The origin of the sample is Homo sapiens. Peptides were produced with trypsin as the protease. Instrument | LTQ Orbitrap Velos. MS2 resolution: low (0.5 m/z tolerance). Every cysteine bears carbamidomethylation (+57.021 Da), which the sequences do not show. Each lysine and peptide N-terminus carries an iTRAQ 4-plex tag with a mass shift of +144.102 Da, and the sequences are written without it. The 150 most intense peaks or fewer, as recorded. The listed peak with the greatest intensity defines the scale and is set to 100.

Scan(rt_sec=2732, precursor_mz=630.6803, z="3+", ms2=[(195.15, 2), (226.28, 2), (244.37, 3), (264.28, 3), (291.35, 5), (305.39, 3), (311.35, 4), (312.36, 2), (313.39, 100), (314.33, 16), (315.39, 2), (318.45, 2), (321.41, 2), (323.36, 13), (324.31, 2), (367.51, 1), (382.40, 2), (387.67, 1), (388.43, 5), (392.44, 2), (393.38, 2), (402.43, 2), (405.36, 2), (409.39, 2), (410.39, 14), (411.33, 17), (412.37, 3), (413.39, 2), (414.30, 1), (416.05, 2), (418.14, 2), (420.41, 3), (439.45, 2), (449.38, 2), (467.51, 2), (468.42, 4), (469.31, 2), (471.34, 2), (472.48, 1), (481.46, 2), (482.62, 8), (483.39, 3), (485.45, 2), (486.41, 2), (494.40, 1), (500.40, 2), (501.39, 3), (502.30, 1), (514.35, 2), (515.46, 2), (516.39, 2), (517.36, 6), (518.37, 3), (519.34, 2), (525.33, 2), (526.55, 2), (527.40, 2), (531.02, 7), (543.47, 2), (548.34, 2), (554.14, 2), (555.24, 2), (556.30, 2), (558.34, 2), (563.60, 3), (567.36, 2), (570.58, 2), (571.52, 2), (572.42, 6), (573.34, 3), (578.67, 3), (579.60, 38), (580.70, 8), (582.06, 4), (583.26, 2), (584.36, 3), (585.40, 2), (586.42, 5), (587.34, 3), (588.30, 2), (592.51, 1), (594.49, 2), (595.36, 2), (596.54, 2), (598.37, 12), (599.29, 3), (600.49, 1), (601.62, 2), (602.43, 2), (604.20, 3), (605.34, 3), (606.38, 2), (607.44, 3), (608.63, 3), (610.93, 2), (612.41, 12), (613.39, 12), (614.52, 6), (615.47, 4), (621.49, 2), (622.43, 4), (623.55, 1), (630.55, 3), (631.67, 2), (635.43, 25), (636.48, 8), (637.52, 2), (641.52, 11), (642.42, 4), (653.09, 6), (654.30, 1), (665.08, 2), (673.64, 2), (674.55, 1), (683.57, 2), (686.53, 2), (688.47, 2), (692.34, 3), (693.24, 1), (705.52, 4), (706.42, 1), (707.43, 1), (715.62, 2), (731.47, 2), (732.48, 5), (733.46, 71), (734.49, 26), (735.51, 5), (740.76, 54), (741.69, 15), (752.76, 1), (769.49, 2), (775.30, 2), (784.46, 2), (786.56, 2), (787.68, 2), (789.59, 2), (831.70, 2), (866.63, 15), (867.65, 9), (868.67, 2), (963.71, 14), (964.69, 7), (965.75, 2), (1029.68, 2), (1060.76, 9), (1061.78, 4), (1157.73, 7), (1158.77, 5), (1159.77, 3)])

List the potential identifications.
VS(ph)PPQPPPPQPPRK 99%

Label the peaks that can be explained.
[(244.37, "b1"), (291.35, "y1"), (313.39, "b2-H3PO4"), (410.39, "b3-H3PO4"), (411.33, "b2"), (412.37, "b2+i"), (531.02, "y8²⁺"), (579.60, "y9²⁺"), (598.37, "precursor-H3PO4³⁺"), (605.34, "b4"), (635.43, "b5-H3PO4"), (636.48, "b5-H3PO4+i"), (641.52, "y4"), (642.42, "y4+i"), (732.48, "b6-H3PO4"), (733.46, "b5"), (734.49, "b5+i"), (740.76, "y12²⁺"), (769.49, "y5"), (866.63, "y6"), (867.65, "y6+i"), (963.71, "y7"), (964.69, "y7+i"), (1060.76, "y8"), (1061.78, "y8+i"), (1157.73, "y9"), (1158.77, "y9+i")]